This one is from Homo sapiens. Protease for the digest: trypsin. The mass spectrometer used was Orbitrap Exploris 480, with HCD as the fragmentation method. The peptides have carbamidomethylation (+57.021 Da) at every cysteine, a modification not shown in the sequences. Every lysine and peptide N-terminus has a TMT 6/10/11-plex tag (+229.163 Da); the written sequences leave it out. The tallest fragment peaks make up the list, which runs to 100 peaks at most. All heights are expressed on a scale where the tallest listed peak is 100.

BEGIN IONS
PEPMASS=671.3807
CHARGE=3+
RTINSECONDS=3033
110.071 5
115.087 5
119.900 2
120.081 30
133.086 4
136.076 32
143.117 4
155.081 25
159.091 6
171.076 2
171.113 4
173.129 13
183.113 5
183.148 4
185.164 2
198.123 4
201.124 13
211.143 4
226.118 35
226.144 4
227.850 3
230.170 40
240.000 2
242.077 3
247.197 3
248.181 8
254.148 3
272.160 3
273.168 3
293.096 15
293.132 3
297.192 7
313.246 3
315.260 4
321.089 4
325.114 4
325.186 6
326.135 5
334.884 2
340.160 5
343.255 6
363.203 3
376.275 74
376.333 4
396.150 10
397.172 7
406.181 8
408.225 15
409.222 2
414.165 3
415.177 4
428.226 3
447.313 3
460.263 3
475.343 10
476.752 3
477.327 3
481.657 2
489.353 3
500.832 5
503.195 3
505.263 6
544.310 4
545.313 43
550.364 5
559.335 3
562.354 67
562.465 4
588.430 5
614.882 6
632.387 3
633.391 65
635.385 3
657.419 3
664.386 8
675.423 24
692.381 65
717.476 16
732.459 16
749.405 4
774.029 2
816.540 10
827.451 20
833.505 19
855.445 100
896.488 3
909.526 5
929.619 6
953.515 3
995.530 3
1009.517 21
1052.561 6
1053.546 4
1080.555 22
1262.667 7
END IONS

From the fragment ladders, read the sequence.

The 3+ precursor ion, m/z 671.3807, has neutral mass 2011.120 Da.

The y ladder begins at 19.018 (water plus a proton) and is read from the C-terminus:
y1 376.275: +357.257 = K(+229.16)
y2 562.354: +186.079 = W
y3 633.391: +71.037 = A
y4 732.459: +99.068 = V
y5 833.505: +101.046 = T
MH+ exceeds the last y ion by 1178.62, corresponding to a stretch that the mass alone does not identify

b ladder (N-terminus first), start = proton (1.007):
b1 343.255: +342.248 = L/I with the terminal +229.16
b3 545.313: +202.058 = possibly A + M, or D + S
b4 692.381: +147.068 = F
b5 855.445: +163.064 = Y
b7 1009.517: +154.072 = possibly G + P
b8 1080.555: +71.038 = A

Between the cleavages of b 1080.555 and y 833.505, by the precursor mass: 99.07 = V

These steps get as far as L{202.058}FY{154.072}AVTVAWK, leaving the gaps open. L = Leu or Ile.

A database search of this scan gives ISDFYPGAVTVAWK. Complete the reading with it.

SD weighs 202.059, for the gap of 202.058.
PG weighs 154.074, for the gap of 154.072.
Total: 2011.118 Da calculated, 2011.120 Da from the precursor.

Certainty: high
Peak labels:
855.445  b5
376.275  y1
562.354  y2
633.391  y3
692.381  b4
545.313  b3
230.170  cleaved tag
226.118  int. PGA
136.076  Imm-Y
120.081  Imm-F
155.081  int. PG
1080.555  b8
1009.517  b7
827.451  a5
833.505  y5
732.459  y4
201.124  int. VT
173.129  int. VT-CO
664.386  a4
1262.667  b10-H2O
1052.561  a8
343.255  b1
325.186  int. PGAV
159.091  Imm-W
183.113  int. VT-H2O
171.113  int. AV
143.117  int. AV-CO
315.260  a1
254.148  int. AVT-H2O
272.160  int. AVT
273.168  y2-NH3 2+